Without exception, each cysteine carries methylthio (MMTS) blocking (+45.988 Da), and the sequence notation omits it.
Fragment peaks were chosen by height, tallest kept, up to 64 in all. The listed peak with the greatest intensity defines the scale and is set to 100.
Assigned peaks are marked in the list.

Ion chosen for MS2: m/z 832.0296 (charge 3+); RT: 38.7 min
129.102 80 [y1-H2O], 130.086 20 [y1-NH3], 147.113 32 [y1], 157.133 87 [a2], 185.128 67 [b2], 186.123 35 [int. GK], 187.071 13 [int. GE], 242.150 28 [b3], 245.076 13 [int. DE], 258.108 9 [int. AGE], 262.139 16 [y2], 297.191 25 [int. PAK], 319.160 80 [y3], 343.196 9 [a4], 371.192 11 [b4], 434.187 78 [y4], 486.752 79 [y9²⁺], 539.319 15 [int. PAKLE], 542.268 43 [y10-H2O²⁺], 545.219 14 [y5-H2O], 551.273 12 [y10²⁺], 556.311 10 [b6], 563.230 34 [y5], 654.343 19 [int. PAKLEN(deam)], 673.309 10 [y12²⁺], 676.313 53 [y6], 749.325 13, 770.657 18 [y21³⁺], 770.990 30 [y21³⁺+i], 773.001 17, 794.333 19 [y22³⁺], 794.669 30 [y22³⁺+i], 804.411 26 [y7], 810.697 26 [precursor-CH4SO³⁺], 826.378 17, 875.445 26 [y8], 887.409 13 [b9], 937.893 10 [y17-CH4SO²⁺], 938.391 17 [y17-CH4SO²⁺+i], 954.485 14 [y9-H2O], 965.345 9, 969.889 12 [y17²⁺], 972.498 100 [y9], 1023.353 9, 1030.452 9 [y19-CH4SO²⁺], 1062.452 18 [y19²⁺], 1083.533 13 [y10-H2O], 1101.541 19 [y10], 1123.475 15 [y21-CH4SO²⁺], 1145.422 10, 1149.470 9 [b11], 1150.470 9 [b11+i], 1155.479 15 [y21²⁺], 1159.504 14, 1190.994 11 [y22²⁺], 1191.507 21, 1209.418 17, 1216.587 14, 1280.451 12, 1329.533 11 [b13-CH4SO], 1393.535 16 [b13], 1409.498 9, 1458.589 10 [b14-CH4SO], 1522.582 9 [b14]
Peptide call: IAGEGKTDDM(ox)DEDEPAKLEN(deam)GDK (confidence 0.99)
Mods: oxidation on M10 and deamidation on N20
Formula: C100H160N26O46S
Monoisotopic mass: 2493.0701 Da
Error: -1.2 ppm
Explained intensity: 90%
Bonds covered: 17 of 22
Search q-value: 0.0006
Species: Marchantia polymorpha
Neutral mass: 2493.067 Da
Stretches of unproven order: G5-K6, T7-D9, M10-D11, E12-D13

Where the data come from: Sample origin: Marchantia polymorpha. Digestion enzyme: trypsin. These are HCD spectra acquired on Orbitrap Exploris 480.